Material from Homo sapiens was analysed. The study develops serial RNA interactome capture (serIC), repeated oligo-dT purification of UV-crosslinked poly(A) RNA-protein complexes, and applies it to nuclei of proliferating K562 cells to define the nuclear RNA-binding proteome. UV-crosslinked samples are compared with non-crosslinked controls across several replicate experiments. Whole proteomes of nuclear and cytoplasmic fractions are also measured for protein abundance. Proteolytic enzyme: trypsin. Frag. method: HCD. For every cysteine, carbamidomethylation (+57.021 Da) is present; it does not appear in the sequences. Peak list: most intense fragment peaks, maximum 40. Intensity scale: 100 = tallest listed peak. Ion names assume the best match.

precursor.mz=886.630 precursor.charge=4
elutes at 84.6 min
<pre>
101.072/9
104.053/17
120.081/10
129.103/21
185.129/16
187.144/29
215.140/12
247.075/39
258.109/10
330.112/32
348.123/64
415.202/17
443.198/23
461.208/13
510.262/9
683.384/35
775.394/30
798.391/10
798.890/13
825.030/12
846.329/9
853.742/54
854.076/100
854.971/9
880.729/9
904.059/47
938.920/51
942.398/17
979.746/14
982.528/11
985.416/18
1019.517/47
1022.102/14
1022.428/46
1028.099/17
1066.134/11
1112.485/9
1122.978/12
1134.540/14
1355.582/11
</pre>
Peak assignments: y8 (775.394), y10 +PF (1019.517), y10(2+) (510.262), y11 +D (1134.540), y15(2+) (798.391), y25(2+) (1355.582), y25(3+) (904.059), y26(3+) +D (942.398), y27(3+) +E (985.416), y28(3+) +Q (1028.099), b2 +MD (247.075), b3 +T (348.123), b4 +I (461.208), y1-H2O (129.103), b3-H2O (330.112), b4-H2O (443.198), int. TI-CO (187.144), int. TI (215.140), int. QE (258.109), imm. Q (101.072), imm. M (104.053), imm. F (120.081), y15(2+) iso1 (798.890)
Leading candidate: MDTIQEDPSTDSHMDEDGFEKDPFPNSSTAAK at M+1
Estimated confidence: 0.90
Theoretical neutral mass: 3541.4773 Da
Backbone bonds with an ion: 10 of 31
Taxon: Homo sapiens
Order not fixed by the main ion series: M1-D2, P8-D17, G18-K21, P23-F24, P25-K32